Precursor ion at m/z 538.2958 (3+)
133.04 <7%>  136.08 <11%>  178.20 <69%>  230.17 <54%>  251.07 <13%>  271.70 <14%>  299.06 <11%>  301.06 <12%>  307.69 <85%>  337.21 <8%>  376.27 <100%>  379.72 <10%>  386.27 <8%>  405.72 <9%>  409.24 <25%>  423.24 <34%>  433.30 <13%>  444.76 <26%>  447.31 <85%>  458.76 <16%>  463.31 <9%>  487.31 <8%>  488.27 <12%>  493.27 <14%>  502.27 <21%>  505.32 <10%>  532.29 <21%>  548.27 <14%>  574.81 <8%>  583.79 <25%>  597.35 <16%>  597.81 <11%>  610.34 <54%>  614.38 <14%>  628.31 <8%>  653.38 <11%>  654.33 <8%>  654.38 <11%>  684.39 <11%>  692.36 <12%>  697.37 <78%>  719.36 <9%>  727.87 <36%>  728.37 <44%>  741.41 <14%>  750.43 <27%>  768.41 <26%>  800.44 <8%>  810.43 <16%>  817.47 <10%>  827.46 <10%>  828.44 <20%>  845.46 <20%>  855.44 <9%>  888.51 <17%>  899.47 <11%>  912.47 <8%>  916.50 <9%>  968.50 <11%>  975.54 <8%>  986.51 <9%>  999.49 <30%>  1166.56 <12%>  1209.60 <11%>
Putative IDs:
  [TMT6plex]-RLDSGSASM[Dioxidation]AK[TMT6plex] (90%)
PTMs: a TMT 6/10/11-plex tag on the N-terminus, dioxidation on M9 and a TMT 6/10/11-plex tag on K11
Elemental formula: C60[13C]8H119N17[15N]2O23S
Precursor error: -0.0 ppm
Intensity explained: 64%
Bond coverage: 9 of 10
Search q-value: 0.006
Species: Mus musculus
Measured neutral mass: 1611.866 Da
Peaks accounted for:
m/z 376.27: y1 +K[TMT6plex]
m/z 447.31: y2 +A
m/z 610.34: y3 +M[Dioxidation]
m/z 697.37: y4 +S
m/z 768.41: y5 +A
m/z 855.44: y6 +S
m/z 912.47: y7 +G
m/z 999.49: y8 +S
m/z 386.27: b1 +[TMT6plex]-R
m/z 614.38: b3 +LD
m/z 307.69: b3^2
m/z 379.72: b5^2 +SG
m/z 845.46: b6 +S
m/z 423.24: b6^2
m/z 916.50: b7 +A
m/z 458.76: b7^2
m/z 502.27: b8^2 +S
m/z 1166.56: b9 +M[Dioxidation]
m/z 583.79: b9^2
m/z 1209.60: y10-18
m/z 597.35: b3-17
m/z 684.39: b4-17
m/z 741.41: b5-17
m/z 827.46: b6-18
m/z 828.44: b6-17
m/z 899.47: b7-17
m/z 986.51: b8-17
m/z 493.27: b8-18^2
m/z 817.47: a6
m/z 888.51: a7
m/z 532.29: prec-18^3
m/z 251.07: internal-SM[Dioxidation]
m/z 230.17: intact tag

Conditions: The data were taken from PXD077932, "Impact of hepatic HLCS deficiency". The material is from Mus musculus. The sample: run type: fraction series; material: liver; genotype: Hlcs floxed; time: 24 h fasted; tmt mix: eGFP-injected control and iCre-injected Hlcs liver knockout; fraction: 3. Enzymatic digestion was performed using trypsin. Spectra were recorded on Orbitrap Fusion Lumos using HCD fragmentation.